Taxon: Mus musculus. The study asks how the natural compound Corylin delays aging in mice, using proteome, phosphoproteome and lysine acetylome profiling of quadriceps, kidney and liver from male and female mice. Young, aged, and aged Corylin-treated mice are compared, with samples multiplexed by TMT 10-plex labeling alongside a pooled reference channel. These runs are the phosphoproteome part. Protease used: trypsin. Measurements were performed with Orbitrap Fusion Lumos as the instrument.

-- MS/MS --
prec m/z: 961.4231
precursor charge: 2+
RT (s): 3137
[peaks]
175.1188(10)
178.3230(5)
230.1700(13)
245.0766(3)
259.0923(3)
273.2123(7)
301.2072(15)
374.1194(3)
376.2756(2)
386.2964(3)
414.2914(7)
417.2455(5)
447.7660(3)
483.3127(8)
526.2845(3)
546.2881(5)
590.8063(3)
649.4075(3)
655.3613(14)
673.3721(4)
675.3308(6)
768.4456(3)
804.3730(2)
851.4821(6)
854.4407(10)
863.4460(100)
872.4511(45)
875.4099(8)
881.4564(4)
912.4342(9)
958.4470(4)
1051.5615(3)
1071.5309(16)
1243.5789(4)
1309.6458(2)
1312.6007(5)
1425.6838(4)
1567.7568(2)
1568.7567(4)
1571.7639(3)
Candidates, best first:
  [+229.1629]-AIS[+79.9663]GDLT[+79.9663]AEEELER (prob. 0.99)
Error: -0.3 ppm
Bond coverage: 8 of 13
Identified fragments:
y1 175.12
y3 417.25
y4 546.29
y5 675.33
y6 804.37
y7 875.41
b1 301.21
b2 414.29
y8-H3PO4 958.45
y9-H3PO4 1071.53
y11-H3PO4 1243.58
b3-H3PO4 483.31
b5-H3PO4 655.36
b6-H3PO4 768.45
a1 273.21
a2 386.30
precursor-H3PO4++ 912.43
tag ion 230.17